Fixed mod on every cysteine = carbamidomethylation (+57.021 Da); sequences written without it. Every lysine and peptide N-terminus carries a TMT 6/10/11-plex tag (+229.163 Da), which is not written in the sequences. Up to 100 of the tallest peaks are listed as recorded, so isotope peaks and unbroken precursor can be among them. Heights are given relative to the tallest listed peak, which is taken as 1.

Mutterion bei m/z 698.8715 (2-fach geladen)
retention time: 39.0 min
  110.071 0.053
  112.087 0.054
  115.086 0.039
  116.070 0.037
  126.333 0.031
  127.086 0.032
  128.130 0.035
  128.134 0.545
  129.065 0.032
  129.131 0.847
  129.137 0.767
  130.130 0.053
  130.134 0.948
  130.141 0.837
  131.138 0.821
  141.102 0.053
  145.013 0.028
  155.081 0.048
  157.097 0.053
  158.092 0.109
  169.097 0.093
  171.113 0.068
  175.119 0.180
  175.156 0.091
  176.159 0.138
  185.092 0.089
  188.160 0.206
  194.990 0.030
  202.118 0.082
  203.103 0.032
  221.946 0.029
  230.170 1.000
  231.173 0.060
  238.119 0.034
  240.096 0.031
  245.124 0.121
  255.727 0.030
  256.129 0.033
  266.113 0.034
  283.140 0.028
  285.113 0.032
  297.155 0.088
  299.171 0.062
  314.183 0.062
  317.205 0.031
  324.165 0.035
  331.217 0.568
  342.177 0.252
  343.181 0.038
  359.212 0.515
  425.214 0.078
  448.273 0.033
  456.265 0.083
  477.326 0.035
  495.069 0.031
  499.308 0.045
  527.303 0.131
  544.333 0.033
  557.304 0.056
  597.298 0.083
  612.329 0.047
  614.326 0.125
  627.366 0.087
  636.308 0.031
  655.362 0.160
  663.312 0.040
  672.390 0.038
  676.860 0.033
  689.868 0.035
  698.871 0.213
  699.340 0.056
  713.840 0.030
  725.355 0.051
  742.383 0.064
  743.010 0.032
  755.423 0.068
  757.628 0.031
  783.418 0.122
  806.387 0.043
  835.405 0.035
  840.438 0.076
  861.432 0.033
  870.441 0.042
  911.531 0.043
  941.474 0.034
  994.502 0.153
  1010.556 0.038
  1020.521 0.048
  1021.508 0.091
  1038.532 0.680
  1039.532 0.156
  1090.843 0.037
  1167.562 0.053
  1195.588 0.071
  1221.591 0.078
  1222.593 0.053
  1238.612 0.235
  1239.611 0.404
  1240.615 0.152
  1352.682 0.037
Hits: {"EPAQQGPTPSR": "99%"}
Modified residues: only the fixed ones; Monoisotopic mass: 1395.7309 Da; Precursor mass error: -1.8 ppm; Bonds covered: 8 of 10; Protein match: Rho guanine nucleotide exchange factor 11 (ARHGEF11, O15085); Protein's organism: Homo sapiens
Annotated peaks: immonium R-NH3 at 112.087; int(GP-CO) at 127.086; tag reporter at 128.130; tag reporter at 128.134; tag reporter at 129.131; tag reporter at 129.137; tag reporter at 130.130; tag reporter at 130.134; tag reporter at 130.141; tag reporter at 131.138; int(PA-CO) at 141.102; int(GP) at 155.081; int(PS-CO) at 157.097; y_1-NH3 at 158.092; int(PA) at 169.097; y_1 at 175.119; int(PS) at 185.092; tag ion at 230.170; tag ion M+1 at 231.173; int(GPT-H2O) at 238.119; y_2-NH3 at 245.124; int(GPT) at 256.129; int(QGP) at 283.140; int(PAQ) at 297.155; a_1 at 331.217; y_3-NH3 at 342.177; y_3-NH3 M+1 at 343.181; b_1 at 359.212; int(PAQQ) at 425.214; b_2 at 456.265; a_3 at 499.308; b_3 at 527.303; y_5 at 557.304; y_6-NH3 at 597.298; y_6 at 614.326; a_4 at 627.366; b_4 at 655.362; precursor-H2O 2+ at 689.868; precursor 2+ at 698.871; y_7-NH3 at 725.355; y_7 at 742.383; a_5 at 755.423; b_5 at 783.418; b_6 at 840.438; y_8 at 870.441; y_9 at 941.474; b_8-H2O at 1020.521; b_8-NH3 at 1021.508; b_8 at 1038.532; b_8 M+1 at 1039.532

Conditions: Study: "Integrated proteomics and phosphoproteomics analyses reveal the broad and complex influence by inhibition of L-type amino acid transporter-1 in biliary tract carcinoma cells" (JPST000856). Sample from Homo sapiens. Experimental condition: strain: KKU-100; material: biliary tract cancer cells; extract: whole proteome. Proteolysis: trypsin. The mass spectrometer was Q Exactive.